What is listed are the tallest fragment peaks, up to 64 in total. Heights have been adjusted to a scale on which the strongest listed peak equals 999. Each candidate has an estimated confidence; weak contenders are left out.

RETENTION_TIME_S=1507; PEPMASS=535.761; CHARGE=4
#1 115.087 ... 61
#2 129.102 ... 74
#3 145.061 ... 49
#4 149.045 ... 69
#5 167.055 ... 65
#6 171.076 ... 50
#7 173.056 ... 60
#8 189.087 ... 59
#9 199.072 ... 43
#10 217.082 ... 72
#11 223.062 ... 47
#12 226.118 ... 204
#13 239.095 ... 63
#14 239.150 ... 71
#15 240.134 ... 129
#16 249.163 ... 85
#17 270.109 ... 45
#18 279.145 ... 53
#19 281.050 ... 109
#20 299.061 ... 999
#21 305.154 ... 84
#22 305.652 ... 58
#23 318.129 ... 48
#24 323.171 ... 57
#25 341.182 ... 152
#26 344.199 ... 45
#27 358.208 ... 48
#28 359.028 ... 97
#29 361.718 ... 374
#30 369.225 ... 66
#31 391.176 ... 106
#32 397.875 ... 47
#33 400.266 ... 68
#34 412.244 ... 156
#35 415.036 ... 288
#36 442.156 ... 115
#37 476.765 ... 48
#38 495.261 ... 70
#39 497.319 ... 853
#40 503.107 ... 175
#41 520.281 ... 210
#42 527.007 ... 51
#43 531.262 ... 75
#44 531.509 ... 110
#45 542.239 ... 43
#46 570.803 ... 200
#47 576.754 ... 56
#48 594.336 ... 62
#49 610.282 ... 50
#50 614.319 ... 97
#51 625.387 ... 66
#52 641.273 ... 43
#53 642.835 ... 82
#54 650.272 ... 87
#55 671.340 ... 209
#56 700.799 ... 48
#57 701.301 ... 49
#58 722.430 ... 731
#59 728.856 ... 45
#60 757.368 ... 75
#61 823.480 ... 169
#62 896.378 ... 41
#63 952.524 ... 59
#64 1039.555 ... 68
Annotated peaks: y3 400.27, y4 497.32, y4++ 249.16, y5 625.39, y6 722.43, y6++ 361.72, y7 823.48, y7++ 412.24, y8 952.52, y8++ 476.77, y9 1039.56, y9++ 520.28, y10++ 570.80, y11++ 614.32, y12++ 642.84, y13++ 671.34, y14++ 728.86, y15++ 757.37, b3 358.21, y1-H2O 129.10, b2-H2O 239.15, b2-NH3 240.13, b3-NH3 341.18, b5-NH3 495.26, b6-NH3 610.28, b6-H2O++ 305.15, b8-H2O++ 391.18, b10-NH3 896.38, b12-H2O++ 542.24, b14-H2O++ 650.27, b15-H2O++ 700.80, b15-NH3++ 701.30, parent-H2O++++ 531.26, parent-NH3++++ 531.51, internal GS 145.06, internal ST-H2O 171.08, internal GN[+0.9840] 173.06, internal ST 189.09, internal SE-H2O 199.07, internal SE 217.08, internal PQ 226.12, internal PGN[+0.9840] 270.11, internal TSE 318.13, internal PQP 323.17, internal PGN[+0.9840]GD 442.16
Sequences that fit:
1) QKTPGN[+0.9840]GDGGSTSETPQPPRK (prob. 99%)
PTMs: deamidation on N6 | Calculated monoisotopic mass: 2139.0192 Da | Share of listed intensity explained: 70% | Backbone bonds with an ion: 14 of 20 | Protein: Mortality factor 4-like protein 1 (MORF4L1, Q9UBU8) | Residues: 154-174

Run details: Source species: Homo sapiens. Peptides were produced with trypsin as the protease. Fragmentation by HCD.